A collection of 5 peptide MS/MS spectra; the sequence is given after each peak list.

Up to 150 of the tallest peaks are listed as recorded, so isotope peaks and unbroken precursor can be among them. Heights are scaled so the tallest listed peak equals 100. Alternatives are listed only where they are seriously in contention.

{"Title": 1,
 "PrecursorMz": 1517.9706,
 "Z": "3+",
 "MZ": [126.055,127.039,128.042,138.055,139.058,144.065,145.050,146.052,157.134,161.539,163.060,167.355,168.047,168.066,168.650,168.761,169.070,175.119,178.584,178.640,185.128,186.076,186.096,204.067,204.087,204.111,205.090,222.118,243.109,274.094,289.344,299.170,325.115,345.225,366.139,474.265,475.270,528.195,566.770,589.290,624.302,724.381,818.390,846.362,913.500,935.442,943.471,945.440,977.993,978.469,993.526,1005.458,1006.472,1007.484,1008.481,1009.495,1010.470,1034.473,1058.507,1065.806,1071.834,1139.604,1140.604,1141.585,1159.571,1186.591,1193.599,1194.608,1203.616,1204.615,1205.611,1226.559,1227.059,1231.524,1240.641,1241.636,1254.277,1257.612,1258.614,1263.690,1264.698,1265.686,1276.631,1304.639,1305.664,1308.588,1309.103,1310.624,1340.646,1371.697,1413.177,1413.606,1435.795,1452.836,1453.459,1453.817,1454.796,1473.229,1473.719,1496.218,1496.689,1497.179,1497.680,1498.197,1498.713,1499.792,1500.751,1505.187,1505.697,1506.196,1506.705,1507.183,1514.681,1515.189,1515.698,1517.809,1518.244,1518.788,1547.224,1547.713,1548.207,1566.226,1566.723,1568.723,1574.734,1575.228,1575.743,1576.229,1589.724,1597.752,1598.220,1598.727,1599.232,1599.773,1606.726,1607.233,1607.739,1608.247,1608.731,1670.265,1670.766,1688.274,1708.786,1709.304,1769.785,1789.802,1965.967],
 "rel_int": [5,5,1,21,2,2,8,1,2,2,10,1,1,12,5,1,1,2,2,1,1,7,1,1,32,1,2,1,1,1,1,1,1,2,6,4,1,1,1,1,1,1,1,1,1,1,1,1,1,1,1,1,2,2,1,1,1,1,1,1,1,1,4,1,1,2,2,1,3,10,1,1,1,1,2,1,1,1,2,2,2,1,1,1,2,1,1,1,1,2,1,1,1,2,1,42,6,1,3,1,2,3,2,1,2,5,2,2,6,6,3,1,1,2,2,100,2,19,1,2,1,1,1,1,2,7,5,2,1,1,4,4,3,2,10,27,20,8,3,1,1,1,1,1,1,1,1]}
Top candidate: AINQGNYGWQAGN(HexNAc2Hex7)HSAFWGM(ox)TLDEGIR at M+2
Estimated confidence: 0.90
Next best: none close
Ion assignments: 204.087 ox HexNAc, 1607.233 Y1²⁺ iso1, 138.055 ox HexNAc fragment, 1607.739 Y1²⁺ iso2, 168.066 ox HexNAc-2H2O, 1606.726 Y1²⁺, 1608.247 Y1²⁺ iso3, 186.076 ox HexNAc-H2O, 1505.697 Y0²⁺ iso1, 366.139 ox HexHexNAc, 1506.196 Y0²⁺ iso2, 474.265 y4, 1506.705 Y0²⁺ iso3, 205.090 ox HexNAc iso1, 175.119 y1, 1505.187 Y0²⁺, 157.134 a2, 1007.484 y9, 139.058 ox HexNAc fragment iso1, 345.225 y3, 144.065 ox HexNAc fragment, 243.109 internal-AGN, 528.195 ox Hex2HexNAc, 169.070 ox HexNAc-2H2O iso1, 1789.802 y16-NH3, 589.290 y5, 185.128 b2, 475.270 y4 iso1, 1340.646 y11, 1008.481 y9 iso1, 1276.631 y11-CH4SO, 818.390 b8

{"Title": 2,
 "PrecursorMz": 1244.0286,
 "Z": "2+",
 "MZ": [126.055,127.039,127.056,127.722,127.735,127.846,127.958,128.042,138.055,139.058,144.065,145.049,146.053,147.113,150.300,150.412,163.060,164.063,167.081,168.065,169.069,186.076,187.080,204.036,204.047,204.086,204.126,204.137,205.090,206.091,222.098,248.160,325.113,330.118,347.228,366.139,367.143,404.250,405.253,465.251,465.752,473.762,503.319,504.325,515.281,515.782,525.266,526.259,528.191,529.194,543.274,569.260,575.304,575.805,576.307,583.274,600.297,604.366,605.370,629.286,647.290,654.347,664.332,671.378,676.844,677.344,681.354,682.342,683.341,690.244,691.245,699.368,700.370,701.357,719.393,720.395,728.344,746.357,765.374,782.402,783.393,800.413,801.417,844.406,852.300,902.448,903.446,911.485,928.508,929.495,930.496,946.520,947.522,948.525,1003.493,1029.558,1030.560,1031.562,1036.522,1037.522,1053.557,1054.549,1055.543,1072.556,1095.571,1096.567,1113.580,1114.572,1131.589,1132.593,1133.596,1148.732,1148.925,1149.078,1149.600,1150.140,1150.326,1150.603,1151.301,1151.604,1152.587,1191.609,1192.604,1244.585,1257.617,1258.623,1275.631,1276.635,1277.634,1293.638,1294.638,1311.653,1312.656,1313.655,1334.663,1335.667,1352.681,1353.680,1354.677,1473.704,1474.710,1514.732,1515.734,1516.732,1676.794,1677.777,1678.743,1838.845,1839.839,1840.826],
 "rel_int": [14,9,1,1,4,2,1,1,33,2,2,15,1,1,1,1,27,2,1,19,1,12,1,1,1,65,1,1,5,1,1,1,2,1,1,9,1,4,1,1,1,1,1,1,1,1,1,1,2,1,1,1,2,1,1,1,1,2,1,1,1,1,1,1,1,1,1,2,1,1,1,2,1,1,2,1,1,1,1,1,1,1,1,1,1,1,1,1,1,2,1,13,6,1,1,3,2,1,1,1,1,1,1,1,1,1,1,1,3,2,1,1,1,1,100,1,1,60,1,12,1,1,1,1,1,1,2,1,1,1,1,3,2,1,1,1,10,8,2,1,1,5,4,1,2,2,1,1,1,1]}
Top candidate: LN(HexNAc2Hex7)DTVGVTK
Estimated confidence: 0.90
Next best: none close
Ion assignments: 1149.600 Y1, 204.086 ox HexNAc, 1150.603 Y1 iso1, 138.055 ox HexNAc fragment, 168.065 ox HexNAc-2H2O, 946.520 Y0, 186.076 ox HexNAc-H2O, 1151.604 Y1 iso2, 1352.681 Y2, 366.139 ox HexHexNAc, 1353.680 Y2 iso1, 947.522 Y0 iso1, 205.090 ox HexNAc iso1, 1514.732 Y3, 1515.734 Y3 iso1, 404.250 y4, 144.065 ox HexNAc fragment, 575.304 Y1²⁺, 604.366 y6, 139.058 ox HexNAc fragment iso1, 1354.677 Y2 iso2, 682.342 b7-NH3, 528.191 ox Hex2HexNAc, 1676.794 Y4, 699.368 b7, 719.393 y7, 575.805 Y1²⁺ iso1, 169.069 ox HexNAc-2H2O iso1, 503.319 y5, 248.160 y2, 367.143 ox HexHexNAc iso1, 1516.732 Y3 iso2, 948.525 Y0 iso2, 187.080 ox HexNAc-H2O iso1, 405.253 y4 iso1, 683.341 b7-NH3 iso1, 605.370 y6 iso1, 700.370 b7 iso1, 720.395 y7 iso1, 576.307 Y1²⁺ iso2, 206.091 ox HexNAc iso2, 529.194 ox Hex2HexNAc iso1, 504.325 y5 iso1

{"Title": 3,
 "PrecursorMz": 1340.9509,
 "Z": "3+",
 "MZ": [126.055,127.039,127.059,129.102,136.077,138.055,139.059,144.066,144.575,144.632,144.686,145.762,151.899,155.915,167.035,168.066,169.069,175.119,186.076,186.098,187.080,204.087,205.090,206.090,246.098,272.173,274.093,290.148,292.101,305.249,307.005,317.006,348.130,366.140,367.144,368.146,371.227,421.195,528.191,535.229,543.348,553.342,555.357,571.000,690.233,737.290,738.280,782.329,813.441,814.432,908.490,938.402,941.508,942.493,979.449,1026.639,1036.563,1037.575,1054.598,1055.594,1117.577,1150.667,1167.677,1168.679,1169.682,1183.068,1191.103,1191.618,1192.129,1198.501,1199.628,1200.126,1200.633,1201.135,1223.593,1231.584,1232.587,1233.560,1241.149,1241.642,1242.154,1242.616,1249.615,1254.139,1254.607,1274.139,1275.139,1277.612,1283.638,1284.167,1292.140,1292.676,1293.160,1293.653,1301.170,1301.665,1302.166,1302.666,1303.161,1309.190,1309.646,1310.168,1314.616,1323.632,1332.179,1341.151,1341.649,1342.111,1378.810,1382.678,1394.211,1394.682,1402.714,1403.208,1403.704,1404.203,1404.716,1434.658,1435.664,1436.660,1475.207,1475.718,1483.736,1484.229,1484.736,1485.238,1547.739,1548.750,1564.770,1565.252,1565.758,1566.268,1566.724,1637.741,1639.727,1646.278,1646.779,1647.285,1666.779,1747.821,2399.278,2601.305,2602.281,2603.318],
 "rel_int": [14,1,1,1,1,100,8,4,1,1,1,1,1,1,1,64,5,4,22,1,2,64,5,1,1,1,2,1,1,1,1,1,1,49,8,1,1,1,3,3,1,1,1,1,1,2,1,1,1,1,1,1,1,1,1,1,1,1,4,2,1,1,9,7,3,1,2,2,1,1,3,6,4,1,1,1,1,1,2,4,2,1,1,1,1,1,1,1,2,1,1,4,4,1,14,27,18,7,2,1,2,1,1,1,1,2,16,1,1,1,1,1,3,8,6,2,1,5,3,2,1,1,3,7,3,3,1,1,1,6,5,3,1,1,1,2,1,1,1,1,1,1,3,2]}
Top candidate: KIESINQQLLPLGNISDNMDR carrying about 1623 Da of N-glycan of unsettled composition
Estimated confidence: 0.90
Next best: none close
Ion assignments: 138.055 ox HexNAc fragment, 204.087 ox HexNAc, 168.066 ox HexNAc-2H2O, 366.140 ox HexHexNAc, 1301.665 Y1²⁺ iso1, 186.076 ox HexNAc-H2O, 1302.166 Y1²⁺ iso2, 1301.170 Y1²⁺, 1167.677 b10, 1403.208 Y2²⁺ iso1, 367.144 ox HexHexNAc iso1, 139.059 ox HexNAc fragment iso1, 1484.229 Y3²⁺ iso1, 1168.679 b10 iso1, 1302.666 Y1²⁺ iso3, 1200.126 Y0²⁺ iso1, 1403.704 Y2²⁺ iso2, 205.090 ox HexNAc iso1, 169.069 ox HexNAc-2H2O iso1, 144.066 ox HexNAc fragment, 175.119 y1, 1200.633 Y0²⁺ iso2, 1054.598 b9, 1484.736 Y3²⁺ iso2, 1402.714 Y2²⁺, 1199.628 Y0²⁺, 535.229 y4, 528.191 ox Hex2HexNAc, 1485.238 Y3²⁺ iso3, 1169.682 b10 iso2, 1483.736 Y3²⁺, 737.290 y6, 187.080 ox HexNAc-H2O iso1, 1404.203 Y2²⁺ iso3, 1055.594 b9 iso1, 1150.667 b10-NH3, 813.441 b7, 1232.587 y11 iso1, 941.508 b8, 1564.770 Y4²⁺, 1231.584 y11, 1201.135 Y0²⁺ iso3, 368.146 ox HexHexNAc iso2

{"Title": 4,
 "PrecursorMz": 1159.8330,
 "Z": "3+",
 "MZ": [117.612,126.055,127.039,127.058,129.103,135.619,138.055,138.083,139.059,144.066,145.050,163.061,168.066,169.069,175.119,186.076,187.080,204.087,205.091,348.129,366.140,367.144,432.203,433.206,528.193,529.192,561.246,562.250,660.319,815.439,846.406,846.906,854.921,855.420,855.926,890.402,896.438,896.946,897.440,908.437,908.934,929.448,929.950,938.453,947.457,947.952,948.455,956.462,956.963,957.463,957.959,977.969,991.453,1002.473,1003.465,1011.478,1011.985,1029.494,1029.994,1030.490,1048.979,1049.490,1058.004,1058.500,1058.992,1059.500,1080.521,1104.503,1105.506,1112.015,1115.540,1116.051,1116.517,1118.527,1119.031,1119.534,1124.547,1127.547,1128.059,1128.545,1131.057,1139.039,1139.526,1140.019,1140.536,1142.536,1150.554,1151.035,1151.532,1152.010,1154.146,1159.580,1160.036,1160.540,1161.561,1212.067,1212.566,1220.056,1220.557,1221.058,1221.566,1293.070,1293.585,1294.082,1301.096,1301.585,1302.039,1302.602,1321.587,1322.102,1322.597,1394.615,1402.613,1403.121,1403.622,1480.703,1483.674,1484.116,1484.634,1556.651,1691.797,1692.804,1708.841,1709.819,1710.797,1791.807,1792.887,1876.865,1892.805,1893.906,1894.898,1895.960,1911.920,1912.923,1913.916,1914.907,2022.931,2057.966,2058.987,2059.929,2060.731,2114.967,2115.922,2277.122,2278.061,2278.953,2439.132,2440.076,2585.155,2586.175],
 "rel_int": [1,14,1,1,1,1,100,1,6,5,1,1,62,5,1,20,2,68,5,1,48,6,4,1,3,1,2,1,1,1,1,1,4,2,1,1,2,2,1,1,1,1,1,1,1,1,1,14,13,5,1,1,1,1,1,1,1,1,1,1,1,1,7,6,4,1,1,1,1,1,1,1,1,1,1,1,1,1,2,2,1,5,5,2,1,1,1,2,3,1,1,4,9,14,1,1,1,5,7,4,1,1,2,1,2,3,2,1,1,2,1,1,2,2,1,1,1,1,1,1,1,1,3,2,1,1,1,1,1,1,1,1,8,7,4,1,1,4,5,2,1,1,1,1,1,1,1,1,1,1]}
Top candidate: KTFNLN(HexNAc4Hex5Fuc1)TTEVEPC(cam)R
Estimated confidence: 0.90
Next best: none close
Ion assignments: 138.055 ox HexNAc fragment, 204.087 ox HexNAc, 168.066 ox HexNAc-2H2O, 366.140 ox HexHexNAc, 186.076 ox HexNAc-H2O, 956.462 Y1²⁺, 956.963 Y1²⁺ iso1, 1911.920 Y1, 1220.557 Y4²⁺ iso1, 1912.923 Y1 iso1, 1058.004 Y2²⁺, 367.144 ox HexHexNAc iso1, 1058.500 Y2²⁺ iso1, 139.059 ox HexNAc fragment iso1, 957.463 Y1²⁺ iso2, 1220.056 Y4²⁺, 205.091 ox HexNAc iso1, 1139.039 Y3²⁺, 144.066 ox HexNAc fragment, 169.069 ox HexNAc-2H2O iso1, 2058.987 Y1+Fuc iso1, 1221.058 Y4²⁺ iso2, 2057.966 Y1+Fuc, 432.203 y3, 854.921 Y0²⁺, 1913.916 Y1 iso2, 528.193 ox Hex2HexNAc, 1708.841 Y0, 855.420 Y0²⁺ iso1, 1301.096 Y5²⁺, 561.246 y4, 187.080 ox HexNAc-H2O iso1, 175.119 y1, 991.453 y8, 855.926 Y0²⁺ iso2, 957.959 Y1²⁺ iso3, 529.192 ox Hex2HexNAc iso1, 433.206 y3 iso1, 1221.566 Y4²⁺ iso3, 1914.907 Y1 iso3, 562.250 y4 iso1

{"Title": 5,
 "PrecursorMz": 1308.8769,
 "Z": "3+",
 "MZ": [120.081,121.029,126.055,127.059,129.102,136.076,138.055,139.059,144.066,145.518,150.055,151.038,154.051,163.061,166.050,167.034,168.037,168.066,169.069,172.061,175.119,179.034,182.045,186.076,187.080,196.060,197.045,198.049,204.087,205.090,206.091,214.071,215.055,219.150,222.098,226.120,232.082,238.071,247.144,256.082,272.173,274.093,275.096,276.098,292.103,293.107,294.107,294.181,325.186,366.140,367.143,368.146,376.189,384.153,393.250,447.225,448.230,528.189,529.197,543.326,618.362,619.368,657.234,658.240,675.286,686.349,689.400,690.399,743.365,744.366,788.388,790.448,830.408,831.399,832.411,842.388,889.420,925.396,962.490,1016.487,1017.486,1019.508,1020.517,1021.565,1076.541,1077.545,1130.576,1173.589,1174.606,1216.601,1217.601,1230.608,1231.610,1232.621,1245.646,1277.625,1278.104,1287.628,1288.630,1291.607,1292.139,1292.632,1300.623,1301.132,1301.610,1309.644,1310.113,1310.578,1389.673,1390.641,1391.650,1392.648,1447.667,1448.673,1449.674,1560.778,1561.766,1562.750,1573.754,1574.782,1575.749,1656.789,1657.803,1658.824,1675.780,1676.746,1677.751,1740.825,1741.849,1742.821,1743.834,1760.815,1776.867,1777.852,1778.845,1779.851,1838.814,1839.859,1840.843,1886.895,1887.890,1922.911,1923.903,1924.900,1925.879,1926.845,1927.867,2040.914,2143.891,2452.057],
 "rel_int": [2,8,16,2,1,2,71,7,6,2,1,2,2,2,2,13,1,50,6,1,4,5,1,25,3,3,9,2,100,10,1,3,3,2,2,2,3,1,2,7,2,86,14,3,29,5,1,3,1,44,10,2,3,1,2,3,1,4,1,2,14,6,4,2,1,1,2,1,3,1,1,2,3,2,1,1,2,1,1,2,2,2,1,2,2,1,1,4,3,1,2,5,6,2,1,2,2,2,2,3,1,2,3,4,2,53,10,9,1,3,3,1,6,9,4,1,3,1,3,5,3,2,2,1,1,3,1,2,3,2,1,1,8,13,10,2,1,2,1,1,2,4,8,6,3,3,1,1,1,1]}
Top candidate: N(HexNAc4Hex5Fuc1NeuAc2)ATASLWSGPGLEDR
Estimated confidence: 0.90
Next best: none close
Ion assignments: 204.087 ox HexNAc, 274.093 ox NeuAc-H2O, 138.055 ox HexNAc fragment, 168.066 ox HexNAc-2H2O, 366.140 ox HexHexNAc, 292.103 ox NeuAc, 186.076 ox HexNAc-H2O, 275.096 ox NeuAc-H2O iso1, 205.090 ox HexNAc iso1, 367.143 ox HexHexNAc iso1, 1923.903 Y1+Fuc iso1, 1776.867 Y1, 139.059 ox HexNAc fragment iso1, 1924.900 Y1+Fuc iso2, 144.066 ox HexNAc fragment, 169.069 ox HexNAc-2H2O iso1, 293.107 ox NeuAc iso1, 657.234 ox HexHexNAcNeuAc, 528.189 ox Hex2HexNAc, 1922.911 Y1+Fuc, 175.119 y1, 830.408 y8, 743.365 y7, 276.098 ox NeuAc-H2O iso2, 1573.754 Y0, 187.080 ox HexNAc-H2O iso1, 658.240 ox HexHexNAcNeuAc iso1, 1288.630 y12 iso1, 831.399 b8, 1287.628 y12, 368.146 ox HexHexNAc iso2, 1016.487 y9, 1017.486 y9 iso1, 325.186 internal-GPGL, 206.091 ox HexNAc iso2, 744.366 y7 iso1, 294.107 ox NeuAc iso2, 529.197 ox Hex2HexNAc iso1

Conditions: Derived from Homo sapiens. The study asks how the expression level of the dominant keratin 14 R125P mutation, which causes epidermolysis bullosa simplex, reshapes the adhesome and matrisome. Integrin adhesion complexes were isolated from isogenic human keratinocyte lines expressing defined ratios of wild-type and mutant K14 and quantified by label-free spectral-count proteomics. The protease used was trypsin. Instrument = Q Exactive HF.